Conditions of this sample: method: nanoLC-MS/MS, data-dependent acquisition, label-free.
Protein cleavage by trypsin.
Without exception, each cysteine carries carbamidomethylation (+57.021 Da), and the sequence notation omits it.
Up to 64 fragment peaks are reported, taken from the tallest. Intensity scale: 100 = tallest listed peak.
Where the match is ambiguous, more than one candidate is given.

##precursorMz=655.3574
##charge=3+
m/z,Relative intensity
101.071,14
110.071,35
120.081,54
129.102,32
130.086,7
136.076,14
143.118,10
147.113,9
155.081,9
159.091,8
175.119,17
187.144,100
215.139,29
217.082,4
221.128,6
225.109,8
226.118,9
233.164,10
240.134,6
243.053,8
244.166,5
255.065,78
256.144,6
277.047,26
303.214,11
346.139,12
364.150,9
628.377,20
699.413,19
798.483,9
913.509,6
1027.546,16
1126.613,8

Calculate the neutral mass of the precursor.
Using (m/z − 1.00728) × 3, the mass is 1963.050 Da.

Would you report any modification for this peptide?
No, nothing to report.

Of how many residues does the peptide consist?
17 residues in total.

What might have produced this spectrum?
{"TILFDTFVNDVAPVEKR": "90%"}

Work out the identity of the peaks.
a2 at 187.14; F immonium at 120.08; b2 at 215.14; y5 at 628.38; y6 at 699.41; y1 at 175.12; y9 at 1027.55; int. FDT-H2O at 346.14; y2 at 303.21; y7 at 798.48; int. FDT at 364.15; y10 at 1126.61; y8 at 913.51; int. DT at 217.08

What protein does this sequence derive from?
Apolipoprotein B-100 (Apob, Q7TMA5), residues 530 to 546.